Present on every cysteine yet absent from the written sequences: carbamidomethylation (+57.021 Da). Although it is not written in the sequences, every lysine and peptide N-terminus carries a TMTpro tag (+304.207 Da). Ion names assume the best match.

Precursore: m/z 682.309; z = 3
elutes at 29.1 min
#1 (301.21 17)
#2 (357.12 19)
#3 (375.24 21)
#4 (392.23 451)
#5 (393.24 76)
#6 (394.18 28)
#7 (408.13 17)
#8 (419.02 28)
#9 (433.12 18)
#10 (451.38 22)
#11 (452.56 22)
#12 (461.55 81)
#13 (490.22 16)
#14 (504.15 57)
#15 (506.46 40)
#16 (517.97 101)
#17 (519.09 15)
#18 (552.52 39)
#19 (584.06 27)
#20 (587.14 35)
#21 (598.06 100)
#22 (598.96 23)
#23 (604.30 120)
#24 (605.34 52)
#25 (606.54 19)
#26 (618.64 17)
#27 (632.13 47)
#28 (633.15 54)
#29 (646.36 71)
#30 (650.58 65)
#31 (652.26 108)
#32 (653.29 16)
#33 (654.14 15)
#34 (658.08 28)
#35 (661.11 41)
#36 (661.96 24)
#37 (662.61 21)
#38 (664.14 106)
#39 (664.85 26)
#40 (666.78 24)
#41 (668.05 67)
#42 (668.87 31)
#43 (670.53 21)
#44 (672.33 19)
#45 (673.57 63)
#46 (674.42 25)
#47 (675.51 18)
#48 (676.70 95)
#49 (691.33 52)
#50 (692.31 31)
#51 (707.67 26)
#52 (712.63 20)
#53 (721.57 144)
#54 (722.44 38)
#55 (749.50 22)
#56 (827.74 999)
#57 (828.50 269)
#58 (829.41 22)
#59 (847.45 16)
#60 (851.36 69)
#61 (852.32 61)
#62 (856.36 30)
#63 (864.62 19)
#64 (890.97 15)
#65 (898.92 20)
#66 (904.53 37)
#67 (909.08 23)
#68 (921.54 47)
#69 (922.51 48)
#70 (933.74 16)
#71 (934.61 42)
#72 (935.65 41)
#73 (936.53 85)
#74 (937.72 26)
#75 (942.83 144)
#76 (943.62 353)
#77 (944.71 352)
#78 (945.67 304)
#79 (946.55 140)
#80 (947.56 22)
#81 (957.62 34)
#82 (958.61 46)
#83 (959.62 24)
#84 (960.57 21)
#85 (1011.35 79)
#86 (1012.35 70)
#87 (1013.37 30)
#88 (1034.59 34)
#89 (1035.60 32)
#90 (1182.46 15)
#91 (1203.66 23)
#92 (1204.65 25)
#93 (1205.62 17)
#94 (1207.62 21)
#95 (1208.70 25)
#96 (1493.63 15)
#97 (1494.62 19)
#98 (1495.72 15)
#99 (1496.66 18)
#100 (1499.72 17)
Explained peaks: 392.23 y3, 604.30 y5, 691.33 y6, 851.36 y7, 1011.35 y8, 506.46 y8²⁺, 921.54 b6, 1034.59 b7, 517.97 b7²⁺, 598.06 b8²⁺, 721.57 b10²⁺, 827.74 b12²⁺, 904.53 b6-NH3, 461.55 b6²⁺ or b1, 676.70 parent-H2O³⁺, 393.24 y3 M+1, 605.34 y5 M+1
Candidate peptides:
  RCATAGICCSPDGCR: 99%
Modifications: only the fixed ones
Chemical formula: C72[13C]7H134N26[15N]2O27S4
Monoisotopic mass: 2043.9032 Da
Backbone bonds with an ion: 6 of 14
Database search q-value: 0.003
Taxon: Rattus norvegicus
Specificity: one end was not made by the enzyme
Residues whose order the peaks leave open: R1-G6, P11-D12, G13-R15

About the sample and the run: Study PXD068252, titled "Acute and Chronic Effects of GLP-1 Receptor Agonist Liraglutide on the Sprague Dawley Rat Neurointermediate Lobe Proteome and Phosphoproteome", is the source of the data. In terms of species, the sample is from Rattus norvegicus. Conditions of this sample: material: neurointermediate lobe of pituitary; strain: Sprague Dawley; fraction: 12. The peptides come from proteins digested with trypsin. The peptide ions were fragmented by CID; the mass spectrometer was Orbitrap Fusion Lumos. The fragment scans are low resolution (about ±0.5 m/z).